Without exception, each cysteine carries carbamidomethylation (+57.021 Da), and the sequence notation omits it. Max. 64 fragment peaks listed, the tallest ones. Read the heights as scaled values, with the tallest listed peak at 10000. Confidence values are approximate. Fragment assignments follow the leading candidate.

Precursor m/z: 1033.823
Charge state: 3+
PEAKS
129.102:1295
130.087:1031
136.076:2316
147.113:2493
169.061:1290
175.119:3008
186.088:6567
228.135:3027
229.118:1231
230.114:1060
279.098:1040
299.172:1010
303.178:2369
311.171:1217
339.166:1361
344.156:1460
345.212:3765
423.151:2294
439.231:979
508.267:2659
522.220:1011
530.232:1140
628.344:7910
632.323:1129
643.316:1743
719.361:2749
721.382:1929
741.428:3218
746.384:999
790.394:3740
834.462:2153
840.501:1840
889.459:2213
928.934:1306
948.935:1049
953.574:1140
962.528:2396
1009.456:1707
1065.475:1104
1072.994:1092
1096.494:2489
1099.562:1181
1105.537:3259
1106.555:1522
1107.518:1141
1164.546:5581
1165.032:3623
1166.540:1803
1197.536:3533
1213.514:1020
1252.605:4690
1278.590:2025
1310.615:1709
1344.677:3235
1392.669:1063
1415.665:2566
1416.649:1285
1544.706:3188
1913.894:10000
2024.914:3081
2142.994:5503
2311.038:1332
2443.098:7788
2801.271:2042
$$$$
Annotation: y1 +R 175.119, y3 +FW 508.267, y5 +NV 721.382, y6 +L 834.462, y7 +Q 962.528, y11 1344.677, y16^2 928.934, y17 +G 1913.894, y19 +TQ 2142.994, y20^2 +A 1107.518, y22^2 +GG 1164.546, y23 +D 2443.098, y24^2 +I 1278.590, y27 +GST 2801.271, b2 +AN 186.088, b3 +L 299.172, y17-NH3^2 948.935, y18-NH3 2024.914, y22-NH3 2311.038, b2-NH3 169.061, b4-NH3 339.166, internal NL 228.135, internal ID 229.118, internal TQ 230.114
Shortlist:
1) ANLGSTIDGGATQGPDNADGTSHQLNVFWR: 0.98
Formula: C131H199N41O47; Monoisotopic mass: 3098.4442 Da; Protein: Adenylate kinase (Tb11.02.0990, Q386G1); Residues: 98-127; Organism: Trypanosoma brucei; Measured neutral mass: 3098.447 Da; Order taken from the database: A1-N2, G4-T6, T12-Q13, P15-D19, G20-H23, N26-V27, F28-W29

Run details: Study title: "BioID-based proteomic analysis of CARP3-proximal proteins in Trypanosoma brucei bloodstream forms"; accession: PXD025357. Taxonomy: Trypanosoma brucei. The proteins underwent trypsin digestion. Measurements were performed with Q Exactive as the instrument. Peaks come from MaxQuant's processed lists, in which most multiply charged fragments are given as 1+.